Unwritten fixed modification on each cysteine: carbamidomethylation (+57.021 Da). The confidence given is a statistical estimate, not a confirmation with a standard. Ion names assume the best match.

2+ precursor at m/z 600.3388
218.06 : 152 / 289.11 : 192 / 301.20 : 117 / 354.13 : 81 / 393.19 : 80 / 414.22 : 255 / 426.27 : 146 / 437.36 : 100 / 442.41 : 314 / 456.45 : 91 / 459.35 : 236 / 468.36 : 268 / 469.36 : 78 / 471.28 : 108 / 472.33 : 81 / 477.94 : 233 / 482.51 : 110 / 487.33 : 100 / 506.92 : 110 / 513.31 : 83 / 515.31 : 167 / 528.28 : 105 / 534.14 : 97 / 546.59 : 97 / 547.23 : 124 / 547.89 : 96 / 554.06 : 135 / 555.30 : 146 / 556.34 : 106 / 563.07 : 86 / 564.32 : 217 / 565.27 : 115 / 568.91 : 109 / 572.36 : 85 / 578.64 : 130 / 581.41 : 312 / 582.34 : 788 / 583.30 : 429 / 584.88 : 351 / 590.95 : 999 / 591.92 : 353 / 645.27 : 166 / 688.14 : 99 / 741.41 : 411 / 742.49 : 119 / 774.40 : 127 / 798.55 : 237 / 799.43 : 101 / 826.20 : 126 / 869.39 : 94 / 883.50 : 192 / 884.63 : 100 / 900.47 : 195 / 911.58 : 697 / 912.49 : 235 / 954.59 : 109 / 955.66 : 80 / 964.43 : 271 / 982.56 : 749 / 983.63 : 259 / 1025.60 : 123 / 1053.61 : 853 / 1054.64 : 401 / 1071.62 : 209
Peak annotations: 218.06 = y2, 289.11 = y3, 459.35 = y5, 645.27 = y7, 774.40 = y8, 515.31 = y10^2, 426.27 = b4, 555.30 = b5, 741.41 = b7, 798.55 = b8, 911.58 = b9, 982.56 = b10, 1053.61 = b11, 883.50 = a9, 954.59 = a10, 1025.60 = a11, 590.95 = parent-H2O^2, 742.49 = b7 isotope, 799.43 = b8 isotope, 983.63 = b10 isotope, 1054.64 = b11 isotope
Candidate: GLVREGEGIAAK, probability 0.99
Matched intensity: 47%
Backbone bonds with an ion: 8 of 11
Species: Bacillus subtilis
Residues the ladder does not order: G1-L2, V3-R4, G6-E7

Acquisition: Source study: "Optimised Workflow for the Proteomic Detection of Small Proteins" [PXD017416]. The biological material was derived from Bacillus subtilis subsp. subtilis str. 168. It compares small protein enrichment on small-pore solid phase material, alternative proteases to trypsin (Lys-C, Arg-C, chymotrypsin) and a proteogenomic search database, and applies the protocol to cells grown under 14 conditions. The protease here was trypsin. For these spectra the fragmentation method was CID. Fragments were measured at unit resolution, so match them within 0.5 m/z.